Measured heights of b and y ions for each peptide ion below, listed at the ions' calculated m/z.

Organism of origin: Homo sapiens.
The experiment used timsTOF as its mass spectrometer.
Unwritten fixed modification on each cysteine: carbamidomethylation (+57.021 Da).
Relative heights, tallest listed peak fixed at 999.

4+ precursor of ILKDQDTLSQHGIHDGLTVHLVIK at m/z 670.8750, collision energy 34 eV
305.208; 908 "y(5)(2+)"
355.270; 477 "b(3)"
359.265; 583 "y(3)"
490.319; 159 "y(9)(2+)"
507.777; 553 "b(9)(2+)"
598.356; 469 "b(5)"
609.408; 575 "y(5)"
640.336; 651 "b(11)(2+)"
672.904; 999 "y(12)(2+)"
701.414; 628 "y(13)(2+)"
708.477; 530 "y(6)"
713.383; 636 "b(6)"
769.944; 462 "y(14)(2+)"
809.524; 659 "y(7)"
814.430; 379 "b(7)"
877.489; 711 "y(16)(2+)"
922.608; 409 "y(8)"
927.515; 545 "b(8)"
934.031; 583 "y(17)(2+)"
979.630; 197 "y(9)"
984.555; 741 "y(18)(2+)"
1014.547; 431 "b(9)"
1036.542; 878 "b(19)(2+)"
1042.068; 477 "y(19)(2+)"
1094.657; 151 "y(10)"
1106.098; 166 "y(20)(2+)"
1163.611; 613 "y(21)(2+)"
1231.716; 76 "y(11)"

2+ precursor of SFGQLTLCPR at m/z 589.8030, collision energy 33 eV
432.202; 67 "y(3)"
533.272; 681 "b(5)"
545.286; 999 "y(4)"
646.334; 880 "y(5)"
747.404; 259 "b(7)"
759.418; 599 "y(6)"
887.477; 414 "y(7)"
944.498; 407 "y(8)"

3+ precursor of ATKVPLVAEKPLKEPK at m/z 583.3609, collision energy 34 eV
400.255; 668 "b(4)"
420.271; 641 "y(7)(2+)"
501.303; 425 "y(4)"
569.845; 506 "y(10)(2+)"
610.392; 763 "b(6)"
626.387; 587 "y(11)(2+)"
674.914; 513 "y(12)(2+)"
709.461; 263 "b(7)"
711.440; 506 "y(6)"
724.448; 999 "y(13)(2+)"
788.495; 992 "y(14)(2+)"
839.535; 398 "y(7)"
909.540; 324 "b(9)"
968.578; 412 "y(8)"
1039.615; 277 "y(9)"

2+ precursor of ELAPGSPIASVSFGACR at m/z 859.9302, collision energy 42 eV
314.171; 825 "b(3)"
468.245; 478 "b(5)"
555.277; 340 "b(6)"
610.277; 384 "y(5)"
697.309; 818 "y(6)"
765.414; 282 "b(8)"
796.377; 673 "y(7)"
836.451; 311 "b(9)"
883.409; 536 "y(8)"
954.446; 898 "y(9)"
1067.530; 80 "y(10)"
1164.583; 999 "y(11)"
1251.615; 311 "y(12)"
1256.652; 65 "b(13)"
1308.636; 398 "y(13)"
1405.689; 210 "y(14)"